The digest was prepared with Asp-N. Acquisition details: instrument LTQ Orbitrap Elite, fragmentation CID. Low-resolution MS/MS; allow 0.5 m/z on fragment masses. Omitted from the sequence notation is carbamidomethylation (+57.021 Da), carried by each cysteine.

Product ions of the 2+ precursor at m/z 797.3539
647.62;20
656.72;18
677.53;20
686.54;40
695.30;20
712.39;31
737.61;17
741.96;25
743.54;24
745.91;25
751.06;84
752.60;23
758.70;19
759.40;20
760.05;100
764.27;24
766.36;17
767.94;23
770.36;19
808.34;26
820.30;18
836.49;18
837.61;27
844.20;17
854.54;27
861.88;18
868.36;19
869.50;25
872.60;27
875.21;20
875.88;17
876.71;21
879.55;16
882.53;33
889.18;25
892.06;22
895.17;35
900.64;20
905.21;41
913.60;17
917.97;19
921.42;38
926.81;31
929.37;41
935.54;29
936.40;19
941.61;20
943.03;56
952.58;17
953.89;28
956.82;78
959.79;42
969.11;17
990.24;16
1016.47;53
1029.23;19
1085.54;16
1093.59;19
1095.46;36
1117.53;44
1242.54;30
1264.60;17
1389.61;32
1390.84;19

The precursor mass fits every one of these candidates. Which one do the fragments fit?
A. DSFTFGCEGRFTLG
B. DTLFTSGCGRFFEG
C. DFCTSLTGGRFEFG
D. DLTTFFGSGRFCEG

The peptide is DTLFTSGCGRFFEG (B). In terms of matched b and y ions, the counts are 1 for A, 12 for B, 6 for C and 7 for D.

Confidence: confident
Explained peaks: 712.39 is y6 | 760.05 is b13++ | 872.60 is y7 | 882.53 is b8 | 921.42 is b9-H2O | 929.37 is y8 | 1016.47 is y9 | 1095.46 is b10 | 1117.53 is y10 | 1242.54 is b11 | 1264.60 is y11 | 1389.61 is b12